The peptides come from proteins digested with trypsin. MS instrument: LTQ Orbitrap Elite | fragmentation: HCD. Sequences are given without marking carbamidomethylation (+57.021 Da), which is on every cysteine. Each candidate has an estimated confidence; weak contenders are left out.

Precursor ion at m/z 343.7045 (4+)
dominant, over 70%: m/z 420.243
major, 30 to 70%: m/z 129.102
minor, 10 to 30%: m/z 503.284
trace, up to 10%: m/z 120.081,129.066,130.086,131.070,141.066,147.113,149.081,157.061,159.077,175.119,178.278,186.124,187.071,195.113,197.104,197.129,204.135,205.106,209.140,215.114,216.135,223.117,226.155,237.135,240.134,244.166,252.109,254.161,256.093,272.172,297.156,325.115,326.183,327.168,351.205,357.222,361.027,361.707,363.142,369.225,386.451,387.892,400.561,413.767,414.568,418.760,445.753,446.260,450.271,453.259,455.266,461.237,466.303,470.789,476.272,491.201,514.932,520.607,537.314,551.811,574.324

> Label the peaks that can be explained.
141.066 [int(SA-18)], 159.077 [int(SA)], 175.119 [y1], 195.113 [int(PP)], 254.161 [y2-18], 272.172 [y2], 369.225 [y3], 387.892 [y11^3], 420.243 [y12^3], 445.753 [y9-18^2], 503.284 [y10^2], 537.314 [y5]

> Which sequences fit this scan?
IPRPGSARPAPPR
Certainty: 0.99